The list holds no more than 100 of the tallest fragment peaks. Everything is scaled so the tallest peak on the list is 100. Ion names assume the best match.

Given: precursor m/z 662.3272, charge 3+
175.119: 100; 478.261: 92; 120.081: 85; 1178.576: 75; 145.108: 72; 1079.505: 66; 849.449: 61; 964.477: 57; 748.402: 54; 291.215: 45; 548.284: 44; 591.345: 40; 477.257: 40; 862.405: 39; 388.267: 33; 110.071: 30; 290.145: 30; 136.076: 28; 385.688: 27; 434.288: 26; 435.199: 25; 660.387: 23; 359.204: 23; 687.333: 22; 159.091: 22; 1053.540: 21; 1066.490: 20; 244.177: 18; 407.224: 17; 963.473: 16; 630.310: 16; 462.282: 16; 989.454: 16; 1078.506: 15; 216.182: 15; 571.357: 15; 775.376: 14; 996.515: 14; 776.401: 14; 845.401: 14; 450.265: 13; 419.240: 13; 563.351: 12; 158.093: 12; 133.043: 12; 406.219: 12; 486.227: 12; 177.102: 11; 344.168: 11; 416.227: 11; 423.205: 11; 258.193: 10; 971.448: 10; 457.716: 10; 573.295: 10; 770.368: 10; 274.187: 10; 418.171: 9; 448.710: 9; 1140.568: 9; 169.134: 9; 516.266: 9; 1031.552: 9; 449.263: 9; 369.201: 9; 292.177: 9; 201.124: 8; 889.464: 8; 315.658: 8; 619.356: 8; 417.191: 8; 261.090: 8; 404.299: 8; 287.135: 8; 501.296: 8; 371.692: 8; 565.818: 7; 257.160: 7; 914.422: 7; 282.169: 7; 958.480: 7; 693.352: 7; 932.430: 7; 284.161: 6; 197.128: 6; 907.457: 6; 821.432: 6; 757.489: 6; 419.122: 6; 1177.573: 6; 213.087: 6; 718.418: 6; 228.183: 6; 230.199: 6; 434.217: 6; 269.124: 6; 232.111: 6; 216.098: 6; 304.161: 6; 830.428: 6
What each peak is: y1 = 175.119 | y2 = 304.161 | y3 = 435.199 | y4 = 548.284 | y6 = 748.402 | y7 = 849.449 | y8 = 996.515 | y9 = 1053.540 | y10 = 1140.568 | b1 = 282.169 | b2 = 369.201 | b3 = 516.266 | b4 = 573.295 | b5 = 630.310 | b5++ = 315.658 | b6 = 687.333 | b6++ = 344.168 | b8 = 845.401 | b8++ = 423.205 | b9 = 932.430 | b10 = 989.454 | y1-NH3 = 158.093 | y2-NH3 = 287.135 | y3-H2O = 417.191 | y3-NH3 = 418.171 | y7-H2O++ = 416.227 | b7-H2O = 770.368 | b7-H2O++ = 385.688 | b9-H2O = 914.422 | b9-H2O++ = 457.716 | b10-H2O = 971.448 | b10-H2O++ = 486.227 | GGT internal = 216.098 | H immonium = 110.071 | F immonium = 120.081 | whole tag = 145.108
Possible sequences:
1) [iTRAQ4plex]-HSFGGGTGSGFTSLLMER (confidence 99%)
Modifications: an iTRAQ 4-plex tag on the N-terminus | Elemental formula: C83[13C]3H133N24[15N]O27S | Precursor mass error: +0.2 ppm | Cleavages seen: 15 of 17 | Order not shown by the fragments: T7-G8, S13-L14

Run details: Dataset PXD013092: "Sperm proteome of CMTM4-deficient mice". The sample originates from Mus musculus. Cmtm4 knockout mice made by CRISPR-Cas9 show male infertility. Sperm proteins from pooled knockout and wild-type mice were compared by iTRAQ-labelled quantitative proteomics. Experimental condition: material: sperm; itraq mix: Cmtm4 knockout and wild type. The sample was digested using trypsin. Instrument of acquisition: Q Exactive.